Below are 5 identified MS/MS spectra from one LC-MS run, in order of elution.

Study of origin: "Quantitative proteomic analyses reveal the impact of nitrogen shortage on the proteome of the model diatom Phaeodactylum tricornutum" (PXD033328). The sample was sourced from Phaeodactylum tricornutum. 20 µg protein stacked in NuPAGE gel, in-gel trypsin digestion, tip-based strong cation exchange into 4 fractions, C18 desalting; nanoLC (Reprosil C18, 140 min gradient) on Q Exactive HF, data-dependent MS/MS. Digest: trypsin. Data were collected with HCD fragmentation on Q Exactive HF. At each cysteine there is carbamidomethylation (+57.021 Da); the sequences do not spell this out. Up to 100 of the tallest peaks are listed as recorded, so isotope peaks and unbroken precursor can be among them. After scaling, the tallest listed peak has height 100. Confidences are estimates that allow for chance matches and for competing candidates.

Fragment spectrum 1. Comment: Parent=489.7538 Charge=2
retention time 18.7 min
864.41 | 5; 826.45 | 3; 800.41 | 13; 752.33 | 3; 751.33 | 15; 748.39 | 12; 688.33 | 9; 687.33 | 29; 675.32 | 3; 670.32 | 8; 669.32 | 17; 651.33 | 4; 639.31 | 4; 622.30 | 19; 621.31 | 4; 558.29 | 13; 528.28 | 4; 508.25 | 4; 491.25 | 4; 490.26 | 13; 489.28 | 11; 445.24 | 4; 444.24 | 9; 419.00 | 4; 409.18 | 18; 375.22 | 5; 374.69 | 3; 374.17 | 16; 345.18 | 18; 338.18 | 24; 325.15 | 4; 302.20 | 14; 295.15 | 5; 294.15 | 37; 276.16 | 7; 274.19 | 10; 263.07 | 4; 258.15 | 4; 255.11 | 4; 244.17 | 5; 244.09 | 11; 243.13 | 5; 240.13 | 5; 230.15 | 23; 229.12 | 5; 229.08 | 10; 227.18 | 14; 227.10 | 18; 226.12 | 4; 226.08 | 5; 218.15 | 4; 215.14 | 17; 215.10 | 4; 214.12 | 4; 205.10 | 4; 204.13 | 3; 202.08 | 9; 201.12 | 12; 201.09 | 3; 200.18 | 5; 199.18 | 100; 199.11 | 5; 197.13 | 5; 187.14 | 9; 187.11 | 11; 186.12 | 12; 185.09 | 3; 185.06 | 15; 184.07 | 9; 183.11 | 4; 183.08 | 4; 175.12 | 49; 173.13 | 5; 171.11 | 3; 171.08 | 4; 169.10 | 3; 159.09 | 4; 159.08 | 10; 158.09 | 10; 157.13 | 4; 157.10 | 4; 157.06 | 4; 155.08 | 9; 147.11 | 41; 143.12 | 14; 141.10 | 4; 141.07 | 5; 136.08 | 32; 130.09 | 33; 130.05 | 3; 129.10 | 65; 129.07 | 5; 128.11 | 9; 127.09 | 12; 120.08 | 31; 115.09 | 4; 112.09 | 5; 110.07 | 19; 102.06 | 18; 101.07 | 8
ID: LLENVDM[Oxidation]K with an M+1 precursor
Probability: 0.99
Mods: oxidation on M7; Neutral mass: 977.493 Da (M+1 peak); Order not fixed by the main ion series: E3-N4
Annotation: [(102.06, "E immonium"), (129.10, "y1-H2O"), (130.09, "y1-NH3"), (147.11, "y1"), (199.18, "a2"), (200.18, "a2 M+1"), (227.18, "b2"), (230.15, "y2-CH4SO"), (294.15, "y2"), (295.15, "y2 M+1"), (345.18, "y3-CH4SO"), (409.18, "y3"), (508.25, "y4"), (558.29, "y5-CH4SO"), (687.33, "y6-CH4SO"), (688.33, "y6-CH4SO M+1"), (751.33, "y6"), (752.33, "y6 M+1"), (800.41, "y7-CH4SO"), (864.41, "y7")]

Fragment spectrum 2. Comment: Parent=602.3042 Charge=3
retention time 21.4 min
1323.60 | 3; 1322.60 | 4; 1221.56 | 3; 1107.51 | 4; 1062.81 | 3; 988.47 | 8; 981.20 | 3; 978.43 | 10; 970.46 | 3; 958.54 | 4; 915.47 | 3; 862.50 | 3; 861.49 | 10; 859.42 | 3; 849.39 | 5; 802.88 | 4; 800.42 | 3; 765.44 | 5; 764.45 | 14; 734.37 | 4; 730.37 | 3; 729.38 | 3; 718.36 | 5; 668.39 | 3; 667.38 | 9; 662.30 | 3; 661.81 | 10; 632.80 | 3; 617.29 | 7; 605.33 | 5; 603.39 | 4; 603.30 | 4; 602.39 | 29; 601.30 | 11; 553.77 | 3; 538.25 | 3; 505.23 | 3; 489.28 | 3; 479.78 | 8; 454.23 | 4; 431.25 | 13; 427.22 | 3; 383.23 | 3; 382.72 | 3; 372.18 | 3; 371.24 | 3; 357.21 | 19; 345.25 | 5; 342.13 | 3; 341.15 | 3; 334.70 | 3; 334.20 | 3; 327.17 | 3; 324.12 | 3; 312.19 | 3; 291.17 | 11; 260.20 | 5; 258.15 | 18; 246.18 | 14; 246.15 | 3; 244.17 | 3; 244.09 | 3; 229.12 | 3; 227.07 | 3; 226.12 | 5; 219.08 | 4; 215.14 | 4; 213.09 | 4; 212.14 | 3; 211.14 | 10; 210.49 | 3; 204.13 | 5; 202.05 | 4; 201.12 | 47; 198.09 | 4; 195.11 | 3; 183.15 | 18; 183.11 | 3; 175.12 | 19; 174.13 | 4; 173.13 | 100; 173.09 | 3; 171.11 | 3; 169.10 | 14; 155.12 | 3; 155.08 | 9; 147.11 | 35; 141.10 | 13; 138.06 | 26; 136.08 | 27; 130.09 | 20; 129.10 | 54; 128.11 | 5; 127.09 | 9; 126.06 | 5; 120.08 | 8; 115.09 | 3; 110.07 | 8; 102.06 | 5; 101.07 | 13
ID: TVAPLTDKEDEGSNSLK with an M+1 precursor
Probability: 0.99
Mods: none; Neutral mass: 1803.891 Da (M+1 peak); Order not fixed by the main ion series: T1-V2, A3-P4, G12-S15
Annotation: [(102.06, "E immonium"), (129.10, "y1-H2O"), (130.09, "y1-NH3"), (147.11, "y1"), (173.13, "a2"), (174.13, "a2 M+1"), (183.11, "b2-H2O"), (201.12, "b2"), (244.17, "a3"), (260.20, "y2"), (312.19, "internal PLT"), (383.23, "internal APLT"), (427.22, "internal PLTD"), (553.77, "y10^2"), (605.33, "y6"), (661.81, "y12^2"), (662.30, "y12^2 M+1"), (718.36, "y13^2"), (734.37, "y7"), (849.39, "y8"), (978.43, "y9"), (1221.56, "y11"), (1322.60, "y12"), (1323.60, "y12 M+1")]

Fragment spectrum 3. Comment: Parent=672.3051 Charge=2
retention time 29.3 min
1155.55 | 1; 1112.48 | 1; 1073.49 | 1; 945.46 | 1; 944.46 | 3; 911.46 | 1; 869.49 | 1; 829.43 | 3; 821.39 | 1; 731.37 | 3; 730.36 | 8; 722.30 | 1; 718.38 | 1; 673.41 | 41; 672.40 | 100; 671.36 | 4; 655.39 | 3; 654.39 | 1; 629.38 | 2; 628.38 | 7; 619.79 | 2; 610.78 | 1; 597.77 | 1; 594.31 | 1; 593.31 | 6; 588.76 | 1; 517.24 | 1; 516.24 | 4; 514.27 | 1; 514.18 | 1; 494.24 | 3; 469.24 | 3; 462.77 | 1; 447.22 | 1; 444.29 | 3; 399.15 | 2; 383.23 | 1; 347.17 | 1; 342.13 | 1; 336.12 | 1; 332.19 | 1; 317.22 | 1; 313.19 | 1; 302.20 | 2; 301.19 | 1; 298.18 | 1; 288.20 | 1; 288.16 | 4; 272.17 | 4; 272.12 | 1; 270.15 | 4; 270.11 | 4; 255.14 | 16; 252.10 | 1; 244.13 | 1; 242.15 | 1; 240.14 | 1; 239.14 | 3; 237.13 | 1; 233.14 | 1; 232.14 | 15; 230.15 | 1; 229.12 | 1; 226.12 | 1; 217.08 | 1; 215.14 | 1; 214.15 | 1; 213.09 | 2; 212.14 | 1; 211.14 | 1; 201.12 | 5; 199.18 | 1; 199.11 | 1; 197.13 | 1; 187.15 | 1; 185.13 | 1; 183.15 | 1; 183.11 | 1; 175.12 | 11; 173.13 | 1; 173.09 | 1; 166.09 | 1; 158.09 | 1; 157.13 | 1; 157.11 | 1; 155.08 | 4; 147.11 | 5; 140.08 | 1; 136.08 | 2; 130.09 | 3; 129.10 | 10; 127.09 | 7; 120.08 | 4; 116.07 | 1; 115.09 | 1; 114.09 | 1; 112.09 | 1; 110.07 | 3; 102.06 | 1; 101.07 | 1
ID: GPDEDVHVFDGR with an M+1 precursor
Probability: 0.99
Mods: none; Neutral mass: 1342.596 Da (M+1 peak); Order not fixed by the main ion series: G1-P2
Annotation: [(102.06, "E immonium"), (110.07, "H immonium"), (112.09, "R-NH3 immonium"), (120.08, "F immonium"), (127.09, "a2"), (155.08, "b2"), (157.11, "y1-H2O"), (158.09, "y1-NH3"), (175.12, "y1"), (232.14, "y2"), (233.14, "y2 M+1"), (252.10, "b3-H2O"), (270.11, "b3"), (342.13, "internal PDE"), (347.17, "y3"), (399.15, "b4"), (494.24, "y4"), (514.18, "b5"), (593.31, "y5"), (594.31, "y5 M+1"), (730.36, "y6"), (731.37, "y6 M+1"), (829.43, "y7"), (944.46, "y8"), (945.46, "y8 M+1"), (1073.49, "y9")]

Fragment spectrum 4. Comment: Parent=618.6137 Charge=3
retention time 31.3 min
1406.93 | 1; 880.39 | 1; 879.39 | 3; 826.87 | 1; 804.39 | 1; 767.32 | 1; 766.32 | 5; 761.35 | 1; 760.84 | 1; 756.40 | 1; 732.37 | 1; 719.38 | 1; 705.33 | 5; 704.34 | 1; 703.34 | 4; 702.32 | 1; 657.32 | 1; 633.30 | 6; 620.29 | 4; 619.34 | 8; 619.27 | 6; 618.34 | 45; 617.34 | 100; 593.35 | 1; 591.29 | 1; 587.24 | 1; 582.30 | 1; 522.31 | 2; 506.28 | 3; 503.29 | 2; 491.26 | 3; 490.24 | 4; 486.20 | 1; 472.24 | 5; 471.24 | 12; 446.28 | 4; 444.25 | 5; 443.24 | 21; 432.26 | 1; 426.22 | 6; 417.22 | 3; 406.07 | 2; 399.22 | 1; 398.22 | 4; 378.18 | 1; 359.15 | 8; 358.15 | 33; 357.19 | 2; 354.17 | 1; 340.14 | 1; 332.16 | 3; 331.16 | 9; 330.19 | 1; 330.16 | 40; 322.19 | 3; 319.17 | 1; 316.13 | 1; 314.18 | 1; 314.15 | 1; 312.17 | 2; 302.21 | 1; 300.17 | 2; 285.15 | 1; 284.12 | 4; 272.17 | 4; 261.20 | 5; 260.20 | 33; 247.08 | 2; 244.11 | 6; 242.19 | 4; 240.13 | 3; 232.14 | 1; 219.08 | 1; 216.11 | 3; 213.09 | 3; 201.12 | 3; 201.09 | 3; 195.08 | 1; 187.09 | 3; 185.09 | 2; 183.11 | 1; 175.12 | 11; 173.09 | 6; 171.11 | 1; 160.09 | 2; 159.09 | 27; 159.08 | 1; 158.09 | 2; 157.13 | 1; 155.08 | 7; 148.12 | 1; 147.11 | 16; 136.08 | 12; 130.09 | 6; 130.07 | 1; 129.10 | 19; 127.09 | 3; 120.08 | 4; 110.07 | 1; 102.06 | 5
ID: REGFEM[Oxidation]PGETPDLCAK with an M+1 precursor
Probability: 0.90
Mods: oxidation on M6; Neutral mass: 1852.819 Da (M+1 peak); Order not fixed by the main ion series: R1-F4, E5-M6, P7-E9, P11-D12, C14-A15
Annotation: [(102.06, "E immonium"), (120.08, "F immonium"), (129.10, "y1-H2O"), (130.09, "y1-NH3"), (147.11, "y1"), (148.12, "y1 M+1"), (201.12, "y2-NH3"), (378.18, "y3"), (490.24, "b4"), (491.26, "y4"), (702.32, "b6-CH4SO"), (703.34, "y6"), (704.34, "y6 M+1"), (766.32, "b6"), (767.32, "b6 M+1"), (804.39, "y7")]

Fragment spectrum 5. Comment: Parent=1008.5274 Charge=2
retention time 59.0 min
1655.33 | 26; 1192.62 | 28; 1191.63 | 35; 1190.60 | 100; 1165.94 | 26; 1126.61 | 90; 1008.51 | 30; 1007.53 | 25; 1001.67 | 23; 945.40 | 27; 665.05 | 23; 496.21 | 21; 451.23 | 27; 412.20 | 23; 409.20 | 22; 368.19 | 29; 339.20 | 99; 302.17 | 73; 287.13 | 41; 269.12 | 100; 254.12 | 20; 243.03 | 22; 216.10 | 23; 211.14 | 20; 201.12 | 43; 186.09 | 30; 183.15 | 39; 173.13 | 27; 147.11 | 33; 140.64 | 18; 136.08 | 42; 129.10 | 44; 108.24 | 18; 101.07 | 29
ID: ANTVTPIQPNATVVLDM[Oxidation]SK with an M+1 precursor
Probability: 0.90
Mods: oxidation on M17; Neutral mass: 2015.040 Da (M+1 peak); Order not fixed by the main ion series: A1-N2, V4-Q8, P9-L15, D16-S18
Annotation: [(101.07, "Q immonium"), (129.10, "y1-H2O"), (147.11, "y1"), (186.09, "b2"), (269.12, "b3-H2O"), (287.13, "b3"), (302.17, "internal TVT"), (339.20, "internal PIQ"), (368.19, "b4-H2O"), (496.21, "y4"), (1126.61, "y11-CH4SO"), (1190.60, "y11")]